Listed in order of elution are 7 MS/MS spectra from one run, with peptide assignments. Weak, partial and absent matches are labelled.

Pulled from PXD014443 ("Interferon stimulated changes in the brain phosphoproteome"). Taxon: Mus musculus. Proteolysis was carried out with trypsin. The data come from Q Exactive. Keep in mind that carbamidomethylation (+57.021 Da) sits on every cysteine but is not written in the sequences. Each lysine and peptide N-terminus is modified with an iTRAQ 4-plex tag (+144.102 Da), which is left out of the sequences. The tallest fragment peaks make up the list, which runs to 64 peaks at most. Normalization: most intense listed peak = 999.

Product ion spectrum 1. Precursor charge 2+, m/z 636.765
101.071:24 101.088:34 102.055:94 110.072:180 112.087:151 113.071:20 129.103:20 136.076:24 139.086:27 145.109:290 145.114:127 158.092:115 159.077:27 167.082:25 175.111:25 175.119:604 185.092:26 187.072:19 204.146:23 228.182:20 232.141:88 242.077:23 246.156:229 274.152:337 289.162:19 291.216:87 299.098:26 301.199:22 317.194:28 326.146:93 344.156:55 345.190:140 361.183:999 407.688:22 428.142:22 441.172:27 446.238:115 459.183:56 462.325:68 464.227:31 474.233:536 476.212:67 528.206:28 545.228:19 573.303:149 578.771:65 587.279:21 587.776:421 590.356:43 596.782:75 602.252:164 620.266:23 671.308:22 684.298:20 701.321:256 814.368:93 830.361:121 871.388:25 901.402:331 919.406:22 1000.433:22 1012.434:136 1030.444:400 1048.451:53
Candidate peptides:
1) EAEVGS[+79.9663]DGER | secure
Elemental formula: C44[13C]3H78N14[15N]O24P | Theoretical neutral mass: 1271.5153 Da | Protein: F-box only protein 10 (Fbxo10, Q7TQF2)
Fragment ions: [(361.183, "y3"), (175.119, "y1"), (474.233, "b3"), (587.776, "prec-H3PO4(2+)"), (274.152, "b1"), (901.402, "y9-H3PO4"), (145.109, "tag ion"), (701.321, "y7-H3PO4"), (246.156, "a1"), (602.252, "y6-H3PO4"), (112.087, "immonium R-NH3"), (573.303, "b4"), (345.190, "b2"), (830.361, "y8-H3PO4"), (446.238, "a3"), (158.092, "y1-NH3"), (102.055, "immonium E"), (814.368, "b7-H3PO4"), (476.212, "y4"), (459.183, "y4-NH3"), (344.156, "y3-NH3"), (317.194, "a2"), (159.077, "int. GE-CO"), (871.388, "b8-H3PO4"), (1000.433, "b9-H3PO4"), (187.072, "int. GE"), (545.228, "y5-H3PO4")]

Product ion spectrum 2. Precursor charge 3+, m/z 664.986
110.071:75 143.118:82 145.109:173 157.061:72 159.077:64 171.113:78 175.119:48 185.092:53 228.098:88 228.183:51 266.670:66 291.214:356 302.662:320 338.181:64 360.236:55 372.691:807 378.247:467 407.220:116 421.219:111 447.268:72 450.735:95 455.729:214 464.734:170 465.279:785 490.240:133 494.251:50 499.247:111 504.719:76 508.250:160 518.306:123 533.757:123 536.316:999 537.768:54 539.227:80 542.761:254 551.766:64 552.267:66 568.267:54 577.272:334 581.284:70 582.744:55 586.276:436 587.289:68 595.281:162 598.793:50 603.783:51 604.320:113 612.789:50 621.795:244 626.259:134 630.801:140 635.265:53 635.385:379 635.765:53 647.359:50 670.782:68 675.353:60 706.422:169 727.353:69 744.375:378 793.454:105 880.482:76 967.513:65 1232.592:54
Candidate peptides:
1) TSRDAS[+79.9663]PSSSSAVASSK | secure
Elemental formula: C71[13C]6H134N23[15N]2O34P | Theoretical neutral mass: 1991.9405 Da | Protein: Periphilin-1 (Pphln1, Q8K2H1)
Fragment ions: [(536.316, "y4"), (372.691, "b6-H3PO4(2+)"), (465.279, "y3"), (378.247, "y2"), (635.385, "y5"), (744.375, "b6-H3PO4"), (291.214, "y1"), (302.662, "b4(2+)"), (145.109, "tag ion"), (464.734, "b8-H3PO4(2+)"), (706.422, "y6"), (595.281, "b11-H3PO4(2+)"), (508.250, "b9-H3PO4(2+)"), (630.801, "b12-H3PO4(2+)"), (518.306, "y4-H2O"), (604.320, "b4"), (421.219, "b7-H3PO4(2+)"), (793.454, "y7"), (143.118, "int. AV-CO"), (171.113, "int. AV"), (504.719, "b8-H2O(2+)"), (880.482, "y8"), (447.268, "y3-H2O"), (670.782, "b12-H2O(2+)"), (587.289, "b4-NH3"), (552.267, "b10-H3PO4(2+) 13C"), (967.513, "y9"), (551.766, "b10-H3PO4(2+)"), (338.181, "b5(2+)"), (159.077, "int. SA"), (675.353, "b5"), (360.236, "y2-H2O"), (635.765, "b11-H2O(2+) 13C"), (635.265, "b11-H2O(2+)"), (185.092, "int. PS"), (647.359, "a5")]

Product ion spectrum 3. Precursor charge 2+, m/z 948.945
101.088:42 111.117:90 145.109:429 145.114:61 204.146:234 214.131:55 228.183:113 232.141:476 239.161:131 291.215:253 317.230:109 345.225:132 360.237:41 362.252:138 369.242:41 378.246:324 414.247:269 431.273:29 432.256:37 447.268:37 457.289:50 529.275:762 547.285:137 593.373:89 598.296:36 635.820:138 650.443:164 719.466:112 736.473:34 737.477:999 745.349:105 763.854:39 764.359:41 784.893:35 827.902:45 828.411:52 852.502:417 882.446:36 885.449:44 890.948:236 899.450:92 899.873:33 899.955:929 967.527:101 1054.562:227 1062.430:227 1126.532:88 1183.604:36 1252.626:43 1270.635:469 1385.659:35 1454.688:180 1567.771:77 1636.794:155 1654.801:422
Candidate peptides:
1) SLS[+79.9663]DSESDDSKSK | probable
2) SLSDS[+79.9663]ESDDSKSK | outside chance
Localization is not certain.
Elemental formula: C65[13C]9H126N18[15N]3O34P | Theoretical neutral mass: 1895.8727 Da | Protein: Chromobox protein homolog 3 (Cbx3, P23198)
Fragment ions (top candidate): [(737.477, "y4"), (899.955, "prec-H3PO4(2+)"), (529.275, "b4-H3PO4"), (232.141, "b1"), (1270.635, "y9"), (145.109, "tag ion"), (852.502, "y5"), (378.246, "y2"), (414.247, "b3-H3PO4"), (291.215, "y1"), (204.146, "a1"), (1062.430, "b9-H3PO4"), (1054.562, "y7"), (1454.688, "y11-H3PO4"), (650.443, "y3"), (635.820, "y9(2+)"), (345.225, "b2"), (719.466, "y4-H2O"), (317.230, "a2"), (745.349, "b6-H3PO4"), (967.527, "y6"), (1567.771, "y12-H3PO4"), (1252.626, "y9-H2O"), (360.237, "y2-H2O"), (447.268, "int. SKS"), (1183.604, "y8"), (1385.659, "y10")]

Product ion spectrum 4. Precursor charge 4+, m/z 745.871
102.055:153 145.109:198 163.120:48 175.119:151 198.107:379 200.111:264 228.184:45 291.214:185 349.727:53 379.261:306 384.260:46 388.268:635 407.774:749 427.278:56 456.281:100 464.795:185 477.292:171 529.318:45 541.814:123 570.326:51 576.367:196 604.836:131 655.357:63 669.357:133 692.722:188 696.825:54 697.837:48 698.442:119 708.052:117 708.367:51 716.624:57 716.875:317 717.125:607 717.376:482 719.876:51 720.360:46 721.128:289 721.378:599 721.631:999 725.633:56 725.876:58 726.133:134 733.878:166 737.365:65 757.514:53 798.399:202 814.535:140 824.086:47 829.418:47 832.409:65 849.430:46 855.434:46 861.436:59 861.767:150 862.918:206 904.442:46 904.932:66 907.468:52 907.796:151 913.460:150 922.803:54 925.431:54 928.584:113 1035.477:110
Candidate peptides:
1) RPPKGEEGS[+79.9663]EEEETENGPKPK | secure
Elemental formula: C112[13C]12H203N32[15N]4O46P | Theoretical neutral mass: 2979.4674 Da | Protein: RNA polymerase-associated protein CTR9 homolog (Ctr9, Q62018)
Fragment ions: [(721.631, "prec-H3PO4(4+) 13C"), (407.774, "y5(2+)"), (388.268, "y2"), (721.378, "prec-H3PO4(4+)"), (379.261, "y4(2+)"), (862.918, "b13-H3PO4(2+)"), (798.399, "b12-H3PO4(2+)"), (145.109, "tag ion"), (291.214, "y1"), (464.795, "y6(2+)"), (477.292, "b6(2+)"), (733.878, "b11-H3PO4(2+)"), (102.055, "immonium E"), (814.535, "y5"), (669.357, "b10-H3PO4(2+)"), (604.836, "b9-H3PO4(2+)"), (541.814, "b7(2+)"), (928.584, "y6"), (456.281, "y6-NH3(2+)"), (427.278, "int. PKG"), (757.514, "y4"), (570.326, "b8(2+)"), (829.418, "y12-NH3(2+)"), (384.260, "b4(2+)"), (529.318, "y7(2+)")]

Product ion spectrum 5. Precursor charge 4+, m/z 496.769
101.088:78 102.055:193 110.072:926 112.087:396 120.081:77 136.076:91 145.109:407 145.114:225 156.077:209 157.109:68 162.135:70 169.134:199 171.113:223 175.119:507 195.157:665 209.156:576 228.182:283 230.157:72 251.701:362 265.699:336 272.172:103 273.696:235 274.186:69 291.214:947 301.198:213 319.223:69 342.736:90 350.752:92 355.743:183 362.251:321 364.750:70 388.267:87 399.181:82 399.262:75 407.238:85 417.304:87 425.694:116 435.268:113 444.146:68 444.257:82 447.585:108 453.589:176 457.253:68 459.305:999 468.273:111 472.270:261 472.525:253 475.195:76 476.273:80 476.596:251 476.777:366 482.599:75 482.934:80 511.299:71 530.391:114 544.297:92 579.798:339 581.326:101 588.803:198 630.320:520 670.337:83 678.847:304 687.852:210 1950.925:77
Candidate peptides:
1) KLPTSEEERS[+79.9663]PAK | uncertain
2) KLPT[+79.9663]SEEERSPAK | outside chance
3) KLPTS[+79.9663]EEERSPAK | outside chance
Localization is not certain.
Fragment ions (top candidate): [(459.305, "y3"), (291.214, "y1"), (209.156, "b1(2+)"), (630.320, "y10-H3PO4(2+)"), (145.109, "tag ion"), (112.087, "immonium R-NH3"), (579.798, "y9-H3PO4(2+)"), (265.699, "b2(2+)"), (362.251, "y2"), (678.847, "y11-H3PO4(2+)"), (472.270, "prec-H3PO4(4+)"), (472.525, "prec-H3PO4(4+) 13C"), (102.055, "immonium E"), (355.743, "b4-H2O(2+)"), (453.589, "b9(3+)"), (530.391, "b2"), (417.304, "b1"), (407.238, "y6-H3PO4(2+)"), (399.262, "b5-H2O(2+)"), (230.157, "y3(2+)"), (364.750, "b4(2+)"), (274.186, "y1-NH3")]

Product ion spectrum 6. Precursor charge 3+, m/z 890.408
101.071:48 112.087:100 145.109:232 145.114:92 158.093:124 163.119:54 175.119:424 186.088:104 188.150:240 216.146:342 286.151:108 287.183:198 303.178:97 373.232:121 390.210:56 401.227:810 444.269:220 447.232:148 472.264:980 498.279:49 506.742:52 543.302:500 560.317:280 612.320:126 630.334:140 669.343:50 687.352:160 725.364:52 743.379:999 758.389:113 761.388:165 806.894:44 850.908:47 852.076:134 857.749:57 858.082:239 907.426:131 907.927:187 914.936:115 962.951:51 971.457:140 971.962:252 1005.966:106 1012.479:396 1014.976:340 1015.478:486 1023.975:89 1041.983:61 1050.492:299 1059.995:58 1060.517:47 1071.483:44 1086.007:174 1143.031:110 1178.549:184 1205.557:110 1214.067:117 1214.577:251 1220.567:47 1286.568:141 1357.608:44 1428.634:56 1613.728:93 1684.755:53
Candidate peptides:
1) AANAASGAGGSSAAAGSRPGDGGS[+79.9663]LGSGAR | secure
Elemental formula: C98[13C]3H170N38[15N]O44P | Theoretical neutral mass: 2668.2072 Da | Protein: Protein CDV3 (Cdv3, Q4VAA2)
Fragment ions: [(743.379, "y9-H3PO4"), (472.264, "b4"), (401.227, "b3"), (543.302, "b5"), (1015.478, "y25-H3PO4(2+) 13C"), (175.119, "y1"), (1012.479, "y12-H3PO4"), (216.146, "b1"), (1014.976, "y25-H3PO4(2+)"), (1050.492, "y26-H3PO4(2+)"), (560.317, "y6"), (971.962, "b23(2+)"), (188.150, "a1"), (145.109, "tag ion"), (444.269, "a4"), (287.183, "b2"), (907.927, "y22-H3PO4(2+) 13C"), (1178.549, "y29-H3PO4(2+)"), (1086.007, "y27-H3PO4(2+)"), (687.352, "b7"), (447.232, "y5"), (971.457, "y24-H3PO4(2+)"), (630.334, "b6"), (907.426, "y22-H3PO4(2+)"), (612.320, "b6-H2O"), (158.093, "y1-NH3"), (373.232, "a3"), (914.936, "b21(2+)"), (758.389, "b8"), (1143.031, "y28-H3PO4(2+)"), (286.151, "y3-NH3"), (186.088, "int. AN"), (112.087, "immonium R-NH3"), (303.178, "y3"), (857.749, "prec-H3PO4(3+)"), (390.210, "y4"), (506.742, "y12-H3PO4(2+)"), (962.951, "b23-H2O(2+)"), (669.343, "b7-H2O"), (806.894, "y19-H3PO4(2+)")]

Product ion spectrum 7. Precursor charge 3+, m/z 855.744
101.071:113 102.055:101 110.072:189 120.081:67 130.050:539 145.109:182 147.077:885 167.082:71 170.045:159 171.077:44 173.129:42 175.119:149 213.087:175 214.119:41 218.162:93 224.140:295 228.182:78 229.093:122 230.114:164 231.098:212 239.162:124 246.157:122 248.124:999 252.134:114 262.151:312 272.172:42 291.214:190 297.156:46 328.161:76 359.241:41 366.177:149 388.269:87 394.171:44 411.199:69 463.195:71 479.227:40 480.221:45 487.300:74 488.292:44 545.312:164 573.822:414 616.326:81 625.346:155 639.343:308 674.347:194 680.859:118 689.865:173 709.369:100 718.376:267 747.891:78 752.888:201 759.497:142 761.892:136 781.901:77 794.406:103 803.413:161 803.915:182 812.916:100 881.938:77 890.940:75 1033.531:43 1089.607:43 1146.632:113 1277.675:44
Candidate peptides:
1) TLQKSENGMTGS[+79.9663]TSSLNNVTQ | uncertain
2) TLQKSENGMTGST[+79.9663]SSLNNVTQ | outside chance
3) TLQKSENGMT[+79.9663]GSTSSLNNVTQ | outside chance
4) TLQKSENGMTGSTSS[+79.9663]LNNVTQ | outside chance
Localization is not certain.
Protein: FSD1-like protein (Fsd1l, Q8BYN5)
Fragment ions (top candidate): [(248.124, "y2"), (147.077, "y1"), (130.050, "y1-NH3"), (573.822, "b8(2+)"), (639.343, "b9(2+)"), (718.376, "b11(2+)"), (231.098, "y2-NH3"), (752.888, "b12-H3PO4(2+)"), (803.915, "b13-H3PO4(2+) 13C"), (145.109, "tag ion"), (689.865, "b10(2+)"), (230.114, "y2-H2O"), (545.312, "b7(2+)"), (803.413, "b13-H3PO4(2+)"), (759.497, "b4"), (246.157, "b1"), (229.093, "int. NN"), (680.859, "b10-H2O(2+)"), (101.071, "immonium Q"), (1146.632, "b8"), (102.055, "immonium E"), (709.369, "b11-H2O(2+)"), (218.162, "a1"), (328.161, "int. NNV"), (487.300, "b3"), (1277.675, "b9"), (488.292, "b6(2+)"), (1089.607, "b7"), (214.119, "int. NV"), (359.241, "b2")]